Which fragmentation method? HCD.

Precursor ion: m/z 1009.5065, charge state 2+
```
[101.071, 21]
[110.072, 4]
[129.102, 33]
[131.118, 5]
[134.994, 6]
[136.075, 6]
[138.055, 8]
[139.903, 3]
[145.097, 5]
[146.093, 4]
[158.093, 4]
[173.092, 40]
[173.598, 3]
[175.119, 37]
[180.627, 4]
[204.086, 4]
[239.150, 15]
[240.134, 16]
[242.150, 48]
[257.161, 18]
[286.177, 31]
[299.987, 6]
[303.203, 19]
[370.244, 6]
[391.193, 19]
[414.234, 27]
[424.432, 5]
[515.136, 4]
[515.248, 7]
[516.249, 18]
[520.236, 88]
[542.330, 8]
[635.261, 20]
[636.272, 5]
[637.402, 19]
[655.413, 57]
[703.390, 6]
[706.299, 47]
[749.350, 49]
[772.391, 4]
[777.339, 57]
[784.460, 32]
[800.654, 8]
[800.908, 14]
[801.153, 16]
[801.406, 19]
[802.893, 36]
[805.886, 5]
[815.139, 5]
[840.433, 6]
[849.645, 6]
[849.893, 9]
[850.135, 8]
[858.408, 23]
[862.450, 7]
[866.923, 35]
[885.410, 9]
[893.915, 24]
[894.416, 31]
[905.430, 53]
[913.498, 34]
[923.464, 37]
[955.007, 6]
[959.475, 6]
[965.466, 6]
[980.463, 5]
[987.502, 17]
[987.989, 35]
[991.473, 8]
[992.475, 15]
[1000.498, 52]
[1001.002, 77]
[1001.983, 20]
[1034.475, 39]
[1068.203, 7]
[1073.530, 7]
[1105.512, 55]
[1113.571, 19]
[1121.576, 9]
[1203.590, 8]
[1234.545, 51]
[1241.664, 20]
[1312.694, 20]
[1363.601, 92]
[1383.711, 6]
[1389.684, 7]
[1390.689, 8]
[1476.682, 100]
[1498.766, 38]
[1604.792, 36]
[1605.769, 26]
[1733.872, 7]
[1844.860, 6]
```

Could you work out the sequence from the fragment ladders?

Precursor m/z 1009.5065 at 2+ works out to 2016.998 Da neutral mass.

y series, C-terminal residue first, counted from water plus a proton (19.018):
y1 175.119: +156.101 = R
y3 391.193: +216.074 = maybe D + T, or E + S; order not shown
y4 520.236: +129.043 = E
y5 635.261: +115.025 = D
y6 706.299: +71.038 = A
y7 777.339: +71.040 = A
y8 905.430: +128.091 = K
y9 1034.475: +129.045 = E
y10 1105.512: +71.037 = A
y11 1234.545: +129.033 = E
y12 1363.601: +129.056 = E
y13 1476.682: +113.081 = L/I
y14 1604.792: +128.110 = K
From the last y ion to the whole peptide (MH+): 413.21 = an open gap

The b series is read from the N-terminus and starts from a proton (1.007):
b2 173.092: +172.085 = maybe A + T; order not shown
b3 286.177: +113.085 = L/I
b4 414.234: +128.057 = Q
b5 542.330: +128.096 = K
b6 655.413: +113.083 = L/I
b7 784.460: +129.047 = E
b8 913.498: +129.038 = E
b10 1113.571: +200.073 = maybe A + E; order not shown
b11 1241.664: +128.093 = K
b12 1312.694: +71.030 = A
b? 1498.766: +186.072 = maybe W, or A + D, or E + G; order not shown

What the steps support is [172.085 Da]LQKLEEAEKAADE[216.074 Da]R; they leave the rest open. L is written for L/I.

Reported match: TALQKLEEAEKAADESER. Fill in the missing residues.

- TA: calculated 172.085, observed 172.085
- SE: calculated 216.075, observed 216.074
Total: 2016.996 Da calculated, 2016.998 Da from the precursor.

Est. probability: 0.99
Fragment annotation: 101.071 (Imm-Q) | 145.097 (a2) | 158.093 (y1-17) | 173.092 (b2) | 175.119 (y1) | 242.150 (internal LQ) | 257.161 (internal QK) | 286.177 (b3) | 370.244 (internal LQK) | 391.193 (y3) | 414.234 (b4) | 520.236 (y4) | 542.330 (b5) | 635.261 (y5) | 637.402 (b6-18) | 655.413 (b6) | 706.299 (y6) | 777.339 (y7) | 784.460 (b7) | 802.893 (y14^2) | 858.408 (y15-17^2) | 866.923 (y15^2) | 905.430 (y8) | 913.498 (b8) | 923.464 (y16^2) | 1000.498 (precursor-18^2) | 1001.002 (precursor-17^2) | 1034.475 (y9) | 1105.512 (y10) | 1113.571 (b10) | 1234.545 (y11) | 1241.664 (b11) | 1312.694 (b12) | 1363.601 (y12) | 1476.682 (y13) | 1498.766 (b14) | 1604.792 (y14)